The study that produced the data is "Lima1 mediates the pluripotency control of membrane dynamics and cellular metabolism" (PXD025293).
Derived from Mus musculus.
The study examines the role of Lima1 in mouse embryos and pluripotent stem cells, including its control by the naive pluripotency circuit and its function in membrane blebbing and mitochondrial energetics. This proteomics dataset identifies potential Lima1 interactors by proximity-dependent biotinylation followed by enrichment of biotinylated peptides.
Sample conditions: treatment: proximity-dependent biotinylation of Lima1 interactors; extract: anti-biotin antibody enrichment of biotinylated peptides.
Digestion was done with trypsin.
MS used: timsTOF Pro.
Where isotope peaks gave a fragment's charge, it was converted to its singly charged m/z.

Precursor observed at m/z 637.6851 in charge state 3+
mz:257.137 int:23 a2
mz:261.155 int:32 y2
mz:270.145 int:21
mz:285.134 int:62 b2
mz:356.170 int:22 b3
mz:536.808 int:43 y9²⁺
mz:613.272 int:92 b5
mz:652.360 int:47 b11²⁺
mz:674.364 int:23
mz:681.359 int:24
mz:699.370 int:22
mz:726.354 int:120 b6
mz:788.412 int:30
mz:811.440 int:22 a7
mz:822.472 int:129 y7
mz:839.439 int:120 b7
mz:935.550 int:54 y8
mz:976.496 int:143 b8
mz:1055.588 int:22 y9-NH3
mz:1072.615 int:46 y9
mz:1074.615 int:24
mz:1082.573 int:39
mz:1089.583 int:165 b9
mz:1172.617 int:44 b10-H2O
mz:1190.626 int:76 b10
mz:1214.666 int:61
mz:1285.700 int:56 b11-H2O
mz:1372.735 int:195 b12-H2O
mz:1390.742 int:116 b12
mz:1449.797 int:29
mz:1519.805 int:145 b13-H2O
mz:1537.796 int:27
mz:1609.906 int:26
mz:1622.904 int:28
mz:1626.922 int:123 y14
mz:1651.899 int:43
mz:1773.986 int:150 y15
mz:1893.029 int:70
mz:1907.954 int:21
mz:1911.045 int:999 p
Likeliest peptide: HFAEQLLHLTLSFLNK
ID confidence: near certain
Close rivals: n/a
Error: -4.2 ppm
Explained intensity: 86%
Bonds covered: 12 of 15
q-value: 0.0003
Protein: Spatacsin (Spg11, Q3UHA3)
Neutral mass: 1910.033 Da